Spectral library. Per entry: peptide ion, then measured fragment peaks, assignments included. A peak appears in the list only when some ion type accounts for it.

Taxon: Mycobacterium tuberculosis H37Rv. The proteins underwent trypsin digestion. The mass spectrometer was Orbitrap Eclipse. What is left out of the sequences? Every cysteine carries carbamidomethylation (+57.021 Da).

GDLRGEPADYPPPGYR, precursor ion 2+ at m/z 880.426
136.075 / 19 "immonium Y", 155.081 / 10 "internal PG", 158.092 / 10 "y1-NH3"
175.118 / 32 "y1", 270.192 / 8 "internal LR", 284.124 / 18 "internal GEP"
442.242 / 7 "b4", 456.256 / 14 "internal LRGE", 475.230 / 11 "y4-NH3"
482.239 / 6 "b5-NH3", 492.254 / 11 "y4", 572.282 / 23 "y5-NH3"
589.311 / 18 "y5", 600.309 / 8 "a6", 628.304 / 14 "b6"
669.337 / 13 "y6-NH3", 686.362 / 39 "y6", 794.401 / 65 "y14²⁺"
832.395 / 9 "y7-NH3", 849.425 / 100 "y7", 911.421 / 68 "b9"
964.447 / 7 "y8", 1074.486 / 15 "b10", 1132.541 / 37 "y10"
1318.603 / 16 "y12"
How sure: 99%

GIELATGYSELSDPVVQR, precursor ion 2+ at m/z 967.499
136.076 / 30 "immonium Y", 143.118 / 21 "a2", 171.113 / 10 "b2"
175.119 / 24 "y1", 300.156 / 13 "b3", 303.177 / 6 "y2"
581.342 / 7 "y5-NH3", 598.369 / 100 "y5", 800.426 / 8 "y7"
913.508 / 7 "y8", 1042.550 / 5 "y9", 1129.585 / 12 "y10"
1292.638 / 4 "y11", 1349.667 / 9 "y12", 1450.709 / 6 "y13"
How sure: 99%

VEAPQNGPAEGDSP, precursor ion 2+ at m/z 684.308
116.071 / 100 "y1", 185.093 / 9 "y2-H2O", 201.124 / 27 "a2"
203.103 / 52 "y2", 226.119 / 34 "internal GPA", 229.119 / 49 "b2"
300.158 / 22 "b3", 340.163 / 22 "internal PQN", 355.163 / 10 "internal GPAE"
357.141 / 15 "y4-H2O", 525.270 / 10 "b5", 557.219 / 11 "y6-H2O"
639.311 / 12 "b6", 672.293 / 15 "y7", 696.333 / 10 "b7"
711.287 / 8 "y8-H2O", 847.398 / 12 "b9-NH3", 953.399 / 16 "y10-H2O"
993.459 / 10 "b10", 1050.450 / 8 "y11-H2O", 1068.451 / 15 "y11"
1252.545 / 9 "b13"
How sure: 99%